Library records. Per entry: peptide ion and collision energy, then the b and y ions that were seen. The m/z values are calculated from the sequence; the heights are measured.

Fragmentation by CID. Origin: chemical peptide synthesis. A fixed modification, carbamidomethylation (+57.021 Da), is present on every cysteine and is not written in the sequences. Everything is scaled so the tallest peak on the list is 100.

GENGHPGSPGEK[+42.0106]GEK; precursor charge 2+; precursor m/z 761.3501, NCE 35
301.114	2	b3
358.136	1	b4
437.219	2	y8^2
495.195	45	b5
503.282	6	y4
514.256	2	y10^2
582.786	2	y11^2
592.247	2	b6
595.265	3	b12^2
611.297	5	y12^2
632.325	2	y5
649.269	4	b7
668.318	15	y13^2
688.297	7	b14^2
689.346	5	y6
736.301	12	b8
786.399	13	y7
873.431	5	y8
930.453	4	y9
1019.418	10	b11
1027.505	100	y10
1189.523	4	b12
1246.545	2	b13
1375.587	4	b14

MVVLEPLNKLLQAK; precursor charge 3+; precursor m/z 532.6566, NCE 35
218.150	3	y2
231.116	16	b2
330.185	5	b3
346.208	3	y3
407.761	4	y7^2
443.269	3	b4
459.293	6	y4
512.829	35	y9^2
569.339	2	b10^2
572.377	11	y5
577.351	6	y10^2
625.881	4	b11^2
633.893	27	y11^2
669.364	26	b6
683.427	100	y12^2
689.910	1	b12^2
725.429	1	b13^2
732.961	20	y13^2
782.448	2	b7
814.515	2	y7
1024.651	4	y9

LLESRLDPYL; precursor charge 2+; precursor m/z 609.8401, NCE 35
227.175	7	b2
295.165	10	y2
356.218	1	b3
392.218	80	y3
462.761	5	b8^2
496.756	7	y8^2
507.245	17	y4
544.293	90	b9^2
553.298	14	y9^2
599.351	9	b5
620.329	1	y5
712.435	17	b6
776.430	2	y6
827.462	100	b7
863.462	8	y7
924.515	8	b8
992.505	26	y8
1087.578	10	b9
1105.589	1	y9

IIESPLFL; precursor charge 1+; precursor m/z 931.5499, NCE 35
279.170	3	y2
392.254	1	y3
443.250	3	b4
489.307	51	y4
540.303	7	b5
576.339	20	y5
653.387	20	b6
705.382	8	y6
800.455	100	b7
818.466	1	y7

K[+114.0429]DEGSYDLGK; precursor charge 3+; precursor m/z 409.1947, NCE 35
147.113	2	y1
204.134	4	y2
216.626	2	y4^2
244.111	10	b3^2
272.622	2	b4^2
298.158	16	y5^2
316.138	6	b5^2
317.218	13	y3
341.674	5	y6^2
358.172	9	b2
370.185	15	y7^2
397.669	100	b6^2
432.245	25	y4
434.706	1	y8^2
455.183	5	b7^2
487.215	6	b3
492.219	4	y9^2
511.725	2	b8^2
540.236	1	b9^2
544.236	3	b4
595.309	15	y5
631.268	4	b5
682.341	3	y6
739.362	3	y7

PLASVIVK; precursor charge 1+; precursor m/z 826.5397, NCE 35
246.181	1	y2
282.181	36	b3
359.265	16	y3
369.213	16	b4
458.334	8	y4
468.282	57	b5
545.366	15	y5
581.366	100	b6
616.403	14	y6
680.434	32	b7
729.487	2	y7

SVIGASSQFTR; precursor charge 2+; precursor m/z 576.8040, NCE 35
175.119	14	y1
187.108	5	b2
276.167	5	y2
300.192	5	b3
357.213	3	b4
423.235	8	y3
428.250	8	b5
483.754	100	y9^2
515.282	5	b6
551.294	8	y4
638.326	14	y5
725.358	30	y6
730.373	11	b8
796.395	8	y7
853.416	30	y8
877.441	5	b9
966.500	24	y9
978.489	3	b10

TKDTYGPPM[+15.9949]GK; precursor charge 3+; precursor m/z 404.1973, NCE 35
204.134	2	y2
223.616	1	b4^2
230.150	2	b2
273.141	100	y5^2
301.652	97	y6^2
305.148	24	b5^2
333.658	31	b6^2
345.177	1	b3
351.170	3	y3
382.185	27	b7^2
383.184	17	y7^2
430.711	1	b8^2
446.225	6	b4
448.222	80	y4
491.221	6	y9^2
504.229	4	b9^2
532.740	3	b10^2
545.275	63	y5
555.268	5	y10^2
602.297	63	y6
609.288	44	b5
666.309	47	b6

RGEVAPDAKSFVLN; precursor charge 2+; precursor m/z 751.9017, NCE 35
246.145	2	y2
343.172	5	b3
345.213	2	y3
398.701	1	b8^2
442.241	18	b4
447.240	6	y8^2
462.749	4	b9^2
492.282	3	y4
495.766	2	y9^2
506.265	6	b10^2
513.278	71	b5
531.285	2	y10^2
579.314	15	y5
580.819	3	y11^2
610.331	5	b6
629.333	35	b12^2
645.340	7	y12^2
685.875	100	b13^2
707.409	8	y6
725.358	58	b7
778.446	27	y7
796.395	43	b8
924.490	38	b9
990.525	8	y9
1011.522	5	b10
1061.563	2	y10
1158.590	10	b11
1160.631	2	y11
1257.659	6	b12

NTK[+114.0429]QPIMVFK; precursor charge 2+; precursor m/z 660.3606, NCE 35
216.098	2	b2
294.181	27	y2
342.177	1	b5^2
393.250	17	y3
398.719	9	b6^2
458.236	34	b3
464.239	2	b7^2
513.774	5	b8^2
524.290	38	y4
552.815	88	y8^2
586.294	25	b4
587.308	6	b9^2
603.339	100	y9^2
637.374	5	y5
734.427	97	y6
796.431	8	b6
862.486	52	y7
927.472	10	b7
1026.540	24	b8
1104.623	11	y8
1173.609	8	b9

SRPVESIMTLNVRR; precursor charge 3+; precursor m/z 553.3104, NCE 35
175.119	5	y1
244.140	8	b2
328.672	1	b6^2
329.211	2	y5^2
379.735	2	y6^2
430.288	1	y3
440.262	3	b4
445.255	2	y7^2
450.734	2	b8^2
501.797	4	y8^2
544.331	17	y4
545.313	14	y9^2
569.304	5	b5
609.835	7	y10^2
656.336	7	b6
657.415	5	y5
659.369	5	y11^2
664.356	1	b12^2
707.895	100	y12^2
742.406	30	b13^2
758.463	2	y6
769.420	10	b7
900.461	4	b8
1001.508	2	b9

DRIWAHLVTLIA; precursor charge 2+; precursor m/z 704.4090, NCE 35
390.201	1	b6^2
417.271	2	y4
446.743	6	b7^2
496.277	9	b8^2
512.303	2	y9^2
516.339	1	y5
546.801	28	b9^2
571.299	2	b4
603.343	76	b10^2
629.423	2	y6
642.336	5	b5
646.896	6	y11^2
659.885	100	b11^2
766.482	1	y7
779.395	5	b6
892.479	5	b7
991.547	11	b8
1092.595	2	b9
1205.679	3	b10

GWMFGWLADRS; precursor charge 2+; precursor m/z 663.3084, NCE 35
244.108	7	b2
262.151	2	y2
375.149	6	b3
377.178	7	y3
448.215	15	y4
522.217	4	b4
541.758	7	y9^2
561.299	14	y5
579.238	4	b5
610.787	32	b10^2
634.798	100	y10^2
747.378	9	y6
765.318	9	b6
804.400	19	y7
878.402	9	b7
949.439	5	b8
951.468	18	y8
1064.466	1	b9
1082.509	9	y9